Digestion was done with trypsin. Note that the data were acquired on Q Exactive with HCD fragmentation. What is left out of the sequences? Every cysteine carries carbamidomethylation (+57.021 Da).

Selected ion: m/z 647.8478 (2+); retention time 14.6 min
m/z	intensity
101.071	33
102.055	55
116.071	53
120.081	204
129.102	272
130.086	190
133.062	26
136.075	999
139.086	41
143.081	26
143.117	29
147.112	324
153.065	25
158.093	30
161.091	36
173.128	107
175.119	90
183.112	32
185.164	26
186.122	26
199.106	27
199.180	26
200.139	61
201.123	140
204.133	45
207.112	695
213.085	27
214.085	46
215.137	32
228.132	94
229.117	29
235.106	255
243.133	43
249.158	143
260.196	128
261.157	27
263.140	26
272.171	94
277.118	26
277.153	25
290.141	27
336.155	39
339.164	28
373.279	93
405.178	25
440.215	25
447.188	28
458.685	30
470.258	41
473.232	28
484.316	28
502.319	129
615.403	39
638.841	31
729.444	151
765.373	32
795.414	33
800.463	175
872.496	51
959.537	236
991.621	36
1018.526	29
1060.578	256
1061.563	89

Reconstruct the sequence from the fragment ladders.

The precursor ion (m/z 647.8478, charge 2+) has a neutral mass of 1293.681 Da.

Reading the y ions from the C-terminus, with water plus a proton (19.018) as the start:
y1 147.112: +128.094 = K
y2 260.196: +113.084 = L/I
y3 373.279: +113.083 = L/I
y4 502.319: +129.040 = E
y5 615.403: +113.084 = L/I
y6 729.444: +114.041 = N
y7 872.496: +143.052 = E(+14.02)
y8 959.537: +87.041 = S
y9 1060.578: +101.041 = T
End of the y ladder to MH+: 234.11 = a gap that could be A + Y, or F + S, or H + P

For the b series, read from the N-terminus and start from a proton (1.007):
b2 235.106: +234.099 = a gap that could be A + Y, or F + S, or H + P
b3 336.155: +101.049 = T

Together the steps give <234.099>TSE[Methyl]NLELLK, with each open stretch written as its mass. Any L could be I.

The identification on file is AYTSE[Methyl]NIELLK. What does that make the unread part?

234.099 Da is AY, whose residues add up to 234.100.
Peptide mass: 1293.682 Da (calculated).

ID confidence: 0.90
Ion assignments: 136.075 (imm. Y), 207.112 (a2), 147.112 (y1), 129.102 (y1-18), 1060.578 (y9), 235.106 (b2), 959.537 (y8), 130.086 (y1-17), 729.444 (y6), 502.319 (y4), 260.196 (y2), 228.132 (int NI), 373.279 (y3), 200.139 (int NI-28), 102.055 (imm. E), 872.496 (y7), 243.133 (int IE), 470.258 (int NIEL), 336.155 (b3), 615.403 (y5), 215.137 (int IE-28), 638.841 (p-18^2+), 484.316 (y4-18), 405.178 (b4-18)